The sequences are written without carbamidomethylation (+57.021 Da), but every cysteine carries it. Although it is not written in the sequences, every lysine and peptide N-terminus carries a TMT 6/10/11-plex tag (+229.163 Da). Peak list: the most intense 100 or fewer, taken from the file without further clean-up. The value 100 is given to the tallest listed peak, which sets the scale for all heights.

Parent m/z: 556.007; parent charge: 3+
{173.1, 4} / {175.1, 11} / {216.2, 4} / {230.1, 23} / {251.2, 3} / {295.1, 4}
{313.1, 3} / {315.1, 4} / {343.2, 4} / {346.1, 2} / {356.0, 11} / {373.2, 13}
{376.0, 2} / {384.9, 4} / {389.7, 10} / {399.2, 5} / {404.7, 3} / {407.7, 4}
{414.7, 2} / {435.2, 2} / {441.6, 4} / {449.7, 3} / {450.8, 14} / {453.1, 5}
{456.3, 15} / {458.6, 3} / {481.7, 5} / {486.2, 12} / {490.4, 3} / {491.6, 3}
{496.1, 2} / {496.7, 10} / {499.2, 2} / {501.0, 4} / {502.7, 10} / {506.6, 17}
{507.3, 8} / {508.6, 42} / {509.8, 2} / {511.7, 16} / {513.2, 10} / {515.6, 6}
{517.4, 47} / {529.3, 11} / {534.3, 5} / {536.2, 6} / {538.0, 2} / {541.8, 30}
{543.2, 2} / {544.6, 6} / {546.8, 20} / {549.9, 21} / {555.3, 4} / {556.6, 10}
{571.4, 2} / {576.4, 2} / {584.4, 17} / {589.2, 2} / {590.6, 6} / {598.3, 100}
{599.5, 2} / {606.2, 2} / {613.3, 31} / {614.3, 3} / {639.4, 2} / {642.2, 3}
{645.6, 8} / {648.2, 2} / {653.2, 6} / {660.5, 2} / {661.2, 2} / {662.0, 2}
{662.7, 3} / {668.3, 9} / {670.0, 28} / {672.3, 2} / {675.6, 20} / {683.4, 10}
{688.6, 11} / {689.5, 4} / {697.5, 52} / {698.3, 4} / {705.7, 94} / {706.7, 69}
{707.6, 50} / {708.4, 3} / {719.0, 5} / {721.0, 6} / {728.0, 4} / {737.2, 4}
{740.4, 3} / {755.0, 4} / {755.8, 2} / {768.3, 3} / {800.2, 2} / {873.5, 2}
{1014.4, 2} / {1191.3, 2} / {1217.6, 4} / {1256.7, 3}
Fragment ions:
m/z 175.1: y1 +R
m/z 373.2: y3 +PT
m/z 486.2: y4 +L
m/z 653.2: y5 +S[+79.9663]
m/z 343.2: b1 +I
m/z 456.3: b2 +L
m/z 543.2: b3 +S
m/z 450.8: b4^2 +K
m/z 507.3: b5^2 +L
m/z 356.0: y3-NH3
m/z 668.3: y6-H3PO4
m/z 513.2: y7-H3PO4^2
m/z 613.3: y9-H3PO4^2
m/z 541.8: b6-H3PO4^2
m/z 598.3: b7-H3PO4^2
m/z 697.5: b9-H3PO4^2
ID: ILSKLS[+79.9663]LPTR
How sure: very strong
Mods: phosphorylation on S6 | Intensity explained: 30% | Protein match: Copper-transporting ATPase 2 (ATP7B, P35670) | Organism: Homo sapiens | Residues the ladder does not order: P8-T9

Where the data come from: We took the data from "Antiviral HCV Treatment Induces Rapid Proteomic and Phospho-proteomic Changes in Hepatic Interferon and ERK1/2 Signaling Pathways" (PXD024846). Origin (species): Homo sapiens. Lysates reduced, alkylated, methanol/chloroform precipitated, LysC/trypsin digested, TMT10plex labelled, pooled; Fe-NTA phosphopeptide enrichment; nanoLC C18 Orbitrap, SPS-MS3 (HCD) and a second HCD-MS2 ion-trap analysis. Instrument: Orbitrap Fusion. Fragment masses are of low resolution, good to about 0.5 m/z.